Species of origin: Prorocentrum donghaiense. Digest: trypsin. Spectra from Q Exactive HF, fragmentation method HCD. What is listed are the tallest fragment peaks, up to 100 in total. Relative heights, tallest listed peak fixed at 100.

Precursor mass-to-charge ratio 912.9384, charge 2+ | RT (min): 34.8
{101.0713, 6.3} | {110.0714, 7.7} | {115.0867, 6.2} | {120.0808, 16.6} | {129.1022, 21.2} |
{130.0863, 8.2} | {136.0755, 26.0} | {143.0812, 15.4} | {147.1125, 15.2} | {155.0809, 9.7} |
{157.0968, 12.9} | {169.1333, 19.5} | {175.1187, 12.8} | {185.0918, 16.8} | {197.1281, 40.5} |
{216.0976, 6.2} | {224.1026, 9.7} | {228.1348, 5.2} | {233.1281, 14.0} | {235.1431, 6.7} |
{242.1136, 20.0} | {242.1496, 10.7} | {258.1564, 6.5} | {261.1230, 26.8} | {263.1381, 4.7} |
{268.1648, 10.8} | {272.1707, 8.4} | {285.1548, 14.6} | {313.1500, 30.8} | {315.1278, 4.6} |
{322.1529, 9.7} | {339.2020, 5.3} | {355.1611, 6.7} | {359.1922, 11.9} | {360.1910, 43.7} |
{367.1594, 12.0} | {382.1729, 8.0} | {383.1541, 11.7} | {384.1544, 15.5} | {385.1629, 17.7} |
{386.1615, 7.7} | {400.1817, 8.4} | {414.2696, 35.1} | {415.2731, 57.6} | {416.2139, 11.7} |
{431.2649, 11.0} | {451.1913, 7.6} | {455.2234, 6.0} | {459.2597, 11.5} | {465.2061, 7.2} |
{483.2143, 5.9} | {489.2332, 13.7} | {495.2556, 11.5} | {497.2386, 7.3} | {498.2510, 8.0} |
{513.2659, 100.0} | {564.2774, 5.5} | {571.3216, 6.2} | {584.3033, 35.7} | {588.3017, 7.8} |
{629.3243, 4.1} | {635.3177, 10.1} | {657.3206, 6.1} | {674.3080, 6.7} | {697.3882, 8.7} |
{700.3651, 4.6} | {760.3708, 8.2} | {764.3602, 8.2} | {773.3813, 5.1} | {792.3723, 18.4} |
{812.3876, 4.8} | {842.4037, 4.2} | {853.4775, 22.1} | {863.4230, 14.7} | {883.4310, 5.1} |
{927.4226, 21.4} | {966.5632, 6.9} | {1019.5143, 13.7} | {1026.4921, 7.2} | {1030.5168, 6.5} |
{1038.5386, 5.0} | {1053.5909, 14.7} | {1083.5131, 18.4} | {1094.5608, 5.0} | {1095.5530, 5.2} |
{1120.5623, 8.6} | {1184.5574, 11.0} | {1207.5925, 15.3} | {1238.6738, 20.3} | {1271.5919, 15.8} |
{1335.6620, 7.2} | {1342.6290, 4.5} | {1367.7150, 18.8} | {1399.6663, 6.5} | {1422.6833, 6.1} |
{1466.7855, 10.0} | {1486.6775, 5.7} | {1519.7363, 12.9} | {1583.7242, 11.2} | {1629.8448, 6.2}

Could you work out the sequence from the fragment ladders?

Precursor m/z = 912.9384, charge = 2+, neutral mass = 1823.862 Da.

y ions in order from the C-terminus, measured from water plus a proton (19.018):
y1 175.1187: +156.1009 = R
y2 322.1529: +147.0342 = M(+15.99)
y3 451.1913: +129.0384 = E
y4 564.2774: +113.0861 = L/I
y5 635.3177: +71.0403 = A
y6 764.3602: +129.0425 = E
y7 927.4226: +163.0624 = Y
y8 1026.4921: +99.0695 = V
y9 1083.5131: +57.0210 = G
y10 1184.5574: +101.0443 = T
y11 1271.5919: +87.0345 = S
y12 1342.6290: +71.0371 = A
y14 1486.6775: +144.0485 = a gap, perhaps G + S
y15 1583.7242: +97.0467 = P
Step from the final y ion to the whole peptide (MH+): 241.15 = a gap, perhaps L/I + Q

Starting from a proton (1.007), the b series reads from the N-terminus:
b2 143.0812: +142.0739 = maybe A + A
b3 242.1496: +99.0684 = V
b4 339.2020: +97.0524 = P

These steps get as far as <gap 142.0739>VP<gap 144.0485>ASTGVYEALEM[Oxidation]R, leaving the gaps open. Any L could be I.

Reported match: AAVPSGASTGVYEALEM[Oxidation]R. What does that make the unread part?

The gap of 142.0739 is AA, calculated 142.074.
The gap of 144.0485 is SG, calculated 144.053.
Whole peptide: calculated 1823.872 Da, measured 1823.862.

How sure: 90%
Ions assigned: a2 = 115.0867, immonium Y = 136.0755, b2 = 143.0812, y1 = 175.1187, b3 = 242.1496, y2-CH4SO = 258.1564, y2 = 322.1529, b4 = 339.2020, y3 = 451.1913, y4 = 564.2774, y5-CH4SO = 571.3216, y5 = 635.3177, y6-CH4SO = 700.3651, y15-CH4SO++ = 760.3708, y6 = 764.3602, y15++ = 792.3723, y7-CH4SO = 863.4230, y7 = 927.4226, y9-CH4SO = 1019.5143, y8 = 1026.4921, y9 = 1083.5131, y10-CH4SO = 1120.5623, y10 = 1184.5574, y11-CH4SO = 1207.5925, y11 = 1271.5919, y12 = 1342.6290, y14-CH4SO = 1422.6833, y14 = 1486.6775, y15-CH4SO = 1519.7363, y15 = 1583.7242
Probable second peptide in the scan: VPYVEGQSIGVIAPGPDK, charge 2, m/z 913.49; its peaks: y1 = 147.1125, b2 = 197.1281, y3 = 359.1922, b3 = 360.1910, y4 = 416.2139, b4 = 459.2597, y5 = 513.2659, y6 = 584.3033, b5 = 588.3017, y7 = 697.3882, b7 = 773.3813, y9 = 853.4775, y10 = 966.5632, b10 = 1030.5168, y11 = 1053.5909, y13 = 1238.6738, y14 = 1367.7150, y15 = 1466.7855, y16 = 1629.8448